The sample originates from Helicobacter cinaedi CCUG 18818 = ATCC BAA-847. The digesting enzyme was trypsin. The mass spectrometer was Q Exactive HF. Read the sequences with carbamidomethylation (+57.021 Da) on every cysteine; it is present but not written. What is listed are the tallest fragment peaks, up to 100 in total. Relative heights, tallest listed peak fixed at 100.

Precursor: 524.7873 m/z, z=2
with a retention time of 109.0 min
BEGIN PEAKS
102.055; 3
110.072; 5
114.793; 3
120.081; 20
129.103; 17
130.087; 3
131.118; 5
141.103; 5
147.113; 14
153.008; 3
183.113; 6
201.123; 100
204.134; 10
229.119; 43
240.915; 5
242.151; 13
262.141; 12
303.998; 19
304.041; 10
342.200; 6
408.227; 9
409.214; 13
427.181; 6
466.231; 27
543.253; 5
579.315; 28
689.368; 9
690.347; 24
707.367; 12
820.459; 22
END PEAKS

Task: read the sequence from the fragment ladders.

In neutral form, the 2+ precursor at m/z 524.7873 has a mass of 1047.560 Da.

y ions, from the C-terminus, starting at water plus a proton (19.018):
y1 147.113: +128.095 = K
y2 262.141: +115.028 = D
y3 409.214: +147.073 = F
y4 466.231: +57.017 = G
y5 579.315: +113.084 = L/I
y6 707.367: +128.052 = Q
y7 820.459: +113.092 = L/I
Subtract the last y ion from the whole peptide (MH+): 228.11 = a mass that would fit D + L/I, or E + V, or M + P

We read the b series from the N-terminus, starting from a proton (1.007):
b2 229.119: +228.112 = a mass that would fit D + L/I, or E + V, or M + P
b3 342.200: +113.081 = L/I

Sequence with mass gaps: [228.112 Da]LQLGFDK. Mass does not tell L from I, so L stands for either.

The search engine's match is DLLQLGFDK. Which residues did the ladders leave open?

Gap 228.112 -> DL (228.111)
The peptide's calculated mass is 1047.560 Da.

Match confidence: 99%
Labelled peaks: {"201.123": "a2", "229.119": "b2", "579.315": "y5", "466.231": "y4", "690.347": "y6-NH3", "820.459": "y7", "120.081": "imm. F", "129.103": "y1-H2O", "147.113": "y1", "409.214": "y3", "242.151": "internal LQ", "262.141": "y2", "707.367": "y6", "689.368": "y6-H2O", "342.200": "b3", "130.087": "y1-NH3"}